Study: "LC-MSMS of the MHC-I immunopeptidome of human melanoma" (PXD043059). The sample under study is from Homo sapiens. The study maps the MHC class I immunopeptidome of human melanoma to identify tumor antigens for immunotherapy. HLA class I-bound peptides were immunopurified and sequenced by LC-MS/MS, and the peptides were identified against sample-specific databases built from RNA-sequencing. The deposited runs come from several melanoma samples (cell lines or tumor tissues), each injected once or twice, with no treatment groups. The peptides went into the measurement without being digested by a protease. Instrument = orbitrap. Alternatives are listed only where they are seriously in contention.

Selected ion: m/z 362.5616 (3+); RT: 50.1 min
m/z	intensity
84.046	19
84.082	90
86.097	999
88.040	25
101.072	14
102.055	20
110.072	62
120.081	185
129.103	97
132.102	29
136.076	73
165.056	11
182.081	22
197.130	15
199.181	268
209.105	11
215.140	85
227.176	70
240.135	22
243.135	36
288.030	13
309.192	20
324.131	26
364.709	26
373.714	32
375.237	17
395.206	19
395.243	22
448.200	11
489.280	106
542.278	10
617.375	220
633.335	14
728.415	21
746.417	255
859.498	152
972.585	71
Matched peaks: 132.102 = y1 +L; 375.237 = y3 +RS; 489.280 = y4 +N; 617.375 = y5 +K; 309.192 = y5^2+; 746.417 = y6 +E; 373.714 = y6^2+; 859.498 = y7 +L; 972.585 = y8 +L; 227.176 = b2 +LL; 364.709 = y6-H2O^2+; 199.181 = a2; 215.140 = LE-CO internal; 243.135 = LE internal; 84.046 = imm. E-H2O; 84.082 = imm. K-NH3; 86.097 = imm. L/I; 102.055 = imm. E
Best hit: LLLEKNRSL (prob. 99%)
Modified residues: none | Calculated monoisotopic mass: 1084.6604 Da | Bonds covered: 7 of 8 | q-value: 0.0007 | Species: Homo sapiens | Stretches of unproven order: R7-S8